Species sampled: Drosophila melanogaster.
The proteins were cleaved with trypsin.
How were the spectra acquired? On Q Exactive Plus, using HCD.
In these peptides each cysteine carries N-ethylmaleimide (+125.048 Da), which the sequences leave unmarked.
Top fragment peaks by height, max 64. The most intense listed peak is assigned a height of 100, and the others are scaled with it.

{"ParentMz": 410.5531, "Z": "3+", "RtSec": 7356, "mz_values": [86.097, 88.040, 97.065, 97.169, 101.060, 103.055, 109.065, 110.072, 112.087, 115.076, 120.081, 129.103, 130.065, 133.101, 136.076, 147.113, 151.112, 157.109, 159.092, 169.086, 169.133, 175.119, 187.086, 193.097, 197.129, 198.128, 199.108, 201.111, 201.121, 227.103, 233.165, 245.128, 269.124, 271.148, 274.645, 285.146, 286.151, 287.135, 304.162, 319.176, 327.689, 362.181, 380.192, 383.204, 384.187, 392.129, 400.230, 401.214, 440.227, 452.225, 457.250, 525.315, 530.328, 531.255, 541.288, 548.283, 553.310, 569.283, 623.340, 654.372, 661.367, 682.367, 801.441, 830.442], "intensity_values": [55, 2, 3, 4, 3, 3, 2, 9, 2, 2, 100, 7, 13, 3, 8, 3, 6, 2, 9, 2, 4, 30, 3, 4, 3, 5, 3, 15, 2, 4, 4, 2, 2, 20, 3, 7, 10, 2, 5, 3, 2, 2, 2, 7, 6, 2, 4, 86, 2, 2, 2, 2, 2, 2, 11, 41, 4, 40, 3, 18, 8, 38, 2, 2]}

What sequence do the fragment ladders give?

The 3+ precursor ion, m/z 410.5531, has neutral mass 1228.637 Da.

Take water plus a proton (19.018) as the start and read the y series from the C-terminus:
y1 175.119: +156.101 = R
y2 304.162: +129.043 = E
y3 401.214: +97.052 = P
y4 548.283: +147.069 = F
y5 661.367: +113.084 = L/I
Gap between the last y ion and the whole peptide (MH+): 568.28 = an unassigned stretch

b ladder from the N-terminus, baseline proton = 1.007:
b2 286.151: +285.144 = a gap, perhaps E + R, or V + W
b3 383.204: +97.053 = P
b4 569.283: +186.079 = W
b5 682.367: +113.084 = L/I

Combined: (285.144 Da)PWLFPER. These steps give only the mass of each gap. L is written for L/I.

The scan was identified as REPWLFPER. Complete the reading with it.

285.144 = RE (calculated 285.144)
The whole peptide comes to 1228.635 Da, against 1228.637 measured.

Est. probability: 0.99
Annotation: Imm-L/I = 86.097, Imm-R-NH3 = 112.087, Imm-F = 120.081, y1-H2O = 157.109, Imm-W = 159.092, y1 = 175.119, EP-CO internal = 199.108, y3²⁺ = 201.111, EP internal = 227.103, FP internal = 245.128, b2-NH3 = 269.124, y4²⁺ = 274.645, b4²⁺ = 285.146, b2 = 286.151, y2-NH3 = 287.135, y2 = 304.162, b3 = 383.204, y3-NH3 = 384.187, y3 = 401.214, y4-NH3 = 531.255, a4 = 541.288, y4 = 548.283, b4 = 569.283, a5 = 654.372, y5 = 661.367, b5 = 682.367